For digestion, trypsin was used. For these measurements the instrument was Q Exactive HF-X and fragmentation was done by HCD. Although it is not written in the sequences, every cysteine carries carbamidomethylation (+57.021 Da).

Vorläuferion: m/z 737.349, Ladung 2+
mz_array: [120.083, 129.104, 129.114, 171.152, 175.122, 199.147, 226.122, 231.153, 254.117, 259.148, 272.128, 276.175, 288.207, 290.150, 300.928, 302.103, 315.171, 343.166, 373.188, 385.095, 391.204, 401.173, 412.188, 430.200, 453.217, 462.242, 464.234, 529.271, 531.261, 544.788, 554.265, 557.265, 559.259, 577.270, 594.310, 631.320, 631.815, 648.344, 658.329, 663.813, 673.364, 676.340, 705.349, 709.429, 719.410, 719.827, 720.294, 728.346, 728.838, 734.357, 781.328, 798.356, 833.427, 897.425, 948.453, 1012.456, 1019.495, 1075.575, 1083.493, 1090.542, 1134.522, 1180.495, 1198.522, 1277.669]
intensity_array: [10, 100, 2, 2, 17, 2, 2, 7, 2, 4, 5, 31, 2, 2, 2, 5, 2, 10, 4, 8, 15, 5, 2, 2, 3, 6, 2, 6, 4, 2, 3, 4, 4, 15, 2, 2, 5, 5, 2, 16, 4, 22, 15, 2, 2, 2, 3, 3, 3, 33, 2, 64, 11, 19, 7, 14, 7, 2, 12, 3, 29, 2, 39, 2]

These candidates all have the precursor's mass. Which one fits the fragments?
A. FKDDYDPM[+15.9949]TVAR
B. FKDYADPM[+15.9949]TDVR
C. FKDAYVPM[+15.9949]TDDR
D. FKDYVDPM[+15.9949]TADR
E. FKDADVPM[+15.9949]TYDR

Result: E, FKDADVPM[+15.9949]TYDR. Matched b and y ions per candidate: 6 for A, 8 for B, 9 for C, 9 for D and 15 for E.

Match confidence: 99%
Peaks accounted for: F immonium (120.08) | R immonium (129.11) | y1 (175.12) | b2-NH3 (259.15) | b2 (276.18) | y2 (290.15) | internal-DAD (302.10) | internal-KDA (315.17) | b3 (391.20) | internal-DADV (401.17) | internal-KDAD (430.20) | y3 (453.22) | b4 (462.24) | y4 (554.27) | b5-H2O (559.26) | b5 (577.27) | y11-CH4SO²⁺ (631.82) | a6 (648.34) | b6-H2O (658.33) | y11²⁺ (663.81) | b6 (676.34) | parent-CH4SO²⁺ (705.35) | parent-H2O²⁺ (728.35) | parent-NH3²⁺ (728.84) | y6-CH4SO (734.36) | y6-NH3 (781.33) | y6 (798.36) | y7-CH4SO (833.43) | y7 (897.43) | y8-CH4SO (948.45) | y8 (1012.46) | y9-CH4SO (1019.50) | y9 (1083.49) | y10-CH4SO (1134.52) | y10 (1198.52)